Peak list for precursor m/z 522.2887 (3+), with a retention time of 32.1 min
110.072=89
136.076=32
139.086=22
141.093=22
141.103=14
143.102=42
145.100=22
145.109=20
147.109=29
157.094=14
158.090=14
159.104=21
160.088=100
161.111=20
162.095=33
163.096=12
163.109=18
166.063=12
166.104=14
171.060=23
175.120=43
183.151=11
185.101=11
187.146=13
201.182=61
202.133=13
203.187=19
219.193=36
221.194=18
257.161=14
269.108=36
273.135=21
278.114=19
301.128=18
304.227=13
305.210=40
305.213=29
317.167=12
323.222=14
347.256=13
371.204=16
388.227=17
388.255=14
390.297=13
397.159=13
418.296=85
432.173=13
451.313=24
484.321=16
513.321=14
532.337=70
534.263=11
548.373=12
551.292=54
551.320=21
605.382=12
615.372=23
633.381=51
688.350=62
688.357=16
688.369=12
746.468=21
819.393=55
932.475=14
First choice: (+304.21)-INTLMHYNVR
Confidence: 0.99
Close rivals: -
Chemical formula: C62[13C]7H113N20[15N]O18S | Cleavages seen: 8 of 9 | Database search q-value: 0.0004 | Precursor neutral mass: 1563.844 Da | Residues whose order the peaks leave open: N8-V9
Assigned peaks:
- 110.072: imm H
- 136.076: imm Y
- 158.090: y1-17
- 175.120: y1
- 257.161: y2-17
- 269.108: int MH
- 273.135: int HY-28
- 278.114: int YN
- 301.128: int HY
- 305.213: whole tag
- 371.204: y3-17
- 388.227: y3
- 390.297: a1
- 418.296: b1
- 532.337: b2
- 534.263: y4-17
- 551.292: y4
- 605.382: a3
- 615.372: b3-18
- 633.381: b3
- 688.350: y5
- 746.468: b4
- 819.393: y6
- 932.475: y7

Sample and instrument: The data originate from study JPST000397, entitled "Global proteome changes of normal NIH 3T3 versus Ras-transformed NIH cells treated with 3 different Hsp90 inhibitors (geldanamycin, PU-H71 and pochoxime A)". The sample is from Mus musculus. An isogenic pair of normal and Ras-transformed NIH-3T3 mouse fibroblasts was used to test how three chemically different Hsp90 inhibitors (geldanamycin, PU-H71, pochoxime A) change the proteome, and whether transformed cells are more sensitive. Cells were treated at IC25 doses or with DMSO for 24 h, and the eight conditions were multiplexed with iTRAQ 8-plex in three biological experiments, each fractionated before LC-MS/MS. Sample details: material: cultured fibroblast cells; time: 24 h treatment; medium: DMEM with 10% fetal bovine serum; mixed in run: normal NIH-3T3 and Ras-transformed NIH-3T3 cells treated with vehicle (DMSO), geldanamycin, PU-H71 or pochoxime A. The digestion used trypsin. Data acquired on TripleTOF 5600.